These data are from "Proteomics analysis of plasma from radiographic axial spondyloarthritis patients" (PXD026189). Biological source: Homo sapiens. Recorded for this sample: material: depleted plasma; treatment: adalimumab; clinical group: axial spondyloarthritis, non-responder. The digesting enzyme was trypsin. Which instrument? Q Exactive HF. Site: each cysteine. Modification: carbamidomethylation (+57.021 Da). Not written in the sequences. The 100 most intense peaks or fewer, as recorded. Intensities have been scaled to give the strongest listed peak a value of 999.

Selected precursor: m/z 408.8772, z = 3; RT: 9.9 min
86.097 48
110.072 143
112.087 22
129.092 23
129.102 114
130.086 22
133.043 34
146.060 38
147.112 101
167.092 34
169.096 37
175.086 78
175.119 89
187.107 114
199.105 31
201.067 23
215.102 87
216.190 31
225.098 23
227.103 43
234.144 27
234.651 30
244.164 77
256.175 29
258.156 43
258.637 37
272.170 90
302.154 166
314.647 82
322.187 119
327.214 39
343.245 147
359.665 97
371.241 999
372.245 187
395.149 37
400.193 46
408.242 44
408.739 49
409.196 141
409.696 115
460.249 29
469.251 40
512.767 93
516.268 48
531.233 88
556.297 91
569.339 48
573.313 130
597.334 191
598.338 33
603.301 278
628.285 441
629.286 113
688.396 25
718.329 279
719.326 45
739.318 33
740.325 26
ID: RTLPEPCHSK
P(correct): 99%
Modified residues: only the fixed ones
Formula: C51H85N17O16S
Mass error: +1.4 ppm
Matched intensity: 54%
From protein: Plasma kallikrein (KLKB1, P03952)
Location: 286-295
Neutral mass: 1223.610 Da
Residues whose order the peaks leave open: R1-T2, C7-H8
Assignments:
- L/I immonium, 86.097
- H immonium, 110.072
- R-NH3 immonium, 112.087
- y1-H2O, 129.102
- y1-NH3, 130.086
- C(cam) immonium, 133.043
- y1, 147.112
- PE-CO internal, 199.105
- HS internal, 225.098
- PE internal, 227.103
- y2, 234.144
- b4++, 234.651
- b2, 258.156
- y5++, 314.647
- a3, 343.245
- b3, 371.241
- b3 M+1, 372.245
- PCH internal, 395.149
- y4, 531.233
- a5, 569.339
- b5, 597.334
- b5 M+1, 598.338
- y5, 628.285
- y5 M+1, 629.286
- y6-H2O, 739.318
- y6-H2O M+1, 740.325